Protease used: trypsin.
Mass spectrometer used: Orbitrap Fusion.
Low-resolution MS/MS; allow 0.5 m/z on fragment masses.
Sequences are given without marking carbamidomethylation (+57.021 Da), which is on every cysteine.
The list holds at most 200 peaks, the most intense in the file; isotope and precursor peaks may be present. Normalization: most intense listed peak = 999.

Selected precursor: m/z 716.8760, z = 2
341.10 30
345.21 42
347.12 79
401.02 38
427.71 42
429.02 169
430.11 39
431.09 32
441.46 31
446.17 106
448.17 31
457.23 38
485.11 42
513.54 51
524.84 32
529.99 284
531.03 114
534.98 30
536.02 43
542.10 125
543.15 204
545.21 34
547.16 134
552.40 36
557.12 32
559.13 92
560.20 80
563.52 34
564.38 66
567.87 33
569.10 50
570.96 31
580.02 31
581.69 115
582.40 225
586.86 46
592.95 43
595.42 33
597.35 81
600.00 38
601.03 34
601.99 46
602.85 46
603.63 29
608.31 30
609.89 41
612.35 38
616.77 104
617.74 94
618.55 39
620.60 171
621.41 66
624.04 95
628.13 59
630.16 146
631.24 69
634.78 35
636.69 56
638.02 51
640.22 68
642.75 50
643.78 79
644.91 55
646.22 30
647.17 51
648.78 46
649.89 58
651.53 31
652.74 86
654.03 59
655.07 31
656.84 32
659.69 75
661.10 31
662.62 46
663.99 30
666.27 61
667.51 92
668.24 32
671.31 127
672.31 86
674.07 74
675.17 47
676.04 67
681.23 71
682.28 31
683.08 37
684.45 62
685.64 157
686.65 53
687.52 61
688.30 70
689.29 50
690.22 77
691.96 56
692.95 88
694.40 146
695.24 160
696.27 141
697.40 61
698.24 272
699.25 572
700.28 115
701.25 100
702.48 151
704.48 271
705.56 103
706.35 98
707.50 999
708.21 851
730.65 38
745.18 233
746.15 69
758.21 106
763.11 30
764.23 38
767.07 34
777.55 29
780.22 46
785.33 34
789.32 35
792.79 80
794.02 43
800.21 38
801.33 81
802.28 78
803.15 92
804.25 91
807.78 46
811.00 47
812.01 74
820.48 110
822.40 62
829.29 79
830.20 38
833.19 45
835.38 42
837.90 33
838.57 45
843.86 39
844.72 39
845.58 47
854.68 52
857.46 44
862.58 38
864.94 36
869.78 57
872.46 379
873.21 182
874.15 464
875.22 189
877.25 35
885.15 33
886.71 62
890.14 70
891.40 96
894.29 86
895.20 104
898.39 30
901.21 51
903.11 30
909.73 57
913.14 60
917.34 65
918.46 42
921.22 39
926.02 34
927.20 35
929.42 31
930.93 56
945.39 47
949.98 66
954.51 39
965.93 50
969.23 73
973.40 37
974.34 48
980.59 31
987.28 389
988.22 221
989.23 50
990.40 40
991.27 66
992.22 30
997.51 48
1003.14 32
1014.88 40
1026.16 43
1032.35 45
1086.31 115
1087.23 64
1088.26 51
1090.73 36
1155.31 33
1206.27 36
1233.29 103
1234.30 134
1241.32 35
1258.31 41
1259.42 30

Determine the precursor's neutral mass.
First m/z − 1.00728, then × 2: 1431.737 Da.

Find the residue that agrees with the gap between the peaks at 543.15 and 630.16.
The gap is 87.01, which matches serine (S), residue mass 87.03.

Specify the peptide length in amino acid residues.
13 residues in total.

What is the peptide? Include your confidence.
  QAFVLEDSPTGIR, probability 99%

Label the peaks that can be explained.
m/z 543.15: y5
m/z 630.16: y6
m/z 745.18: y7
m/z 874.15: y8
m/z 1086.31: y10
m/z 652.74: y12++
m/z 559.13: b5
m/z 803.15: b7
m/z 429.02: b4-NH3
m/z 542.10: b5-NH3
m/z 446.17: y4 or b4
m/z 987.28: y9 or b9
m/z 707.50: precursor-H2O++
m/z 430.11: b4-NH3 M+1
m/z 631.24: y6 M+1
m/z 746.15: y7 M+1
m/z 875.22: y8 M+1
m/z 1087.23: y10 M+1

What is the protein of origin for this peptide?
Haloacid dehalogenase-like hydrolase domain-containing protein Sgpp (KP509_29G021500, A0A8T2R588), residues 205 to 217.

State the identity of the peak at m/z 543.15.
That's y5 at m/z 543.15, in other words the last 5 residues (PTGIR), charge 1+.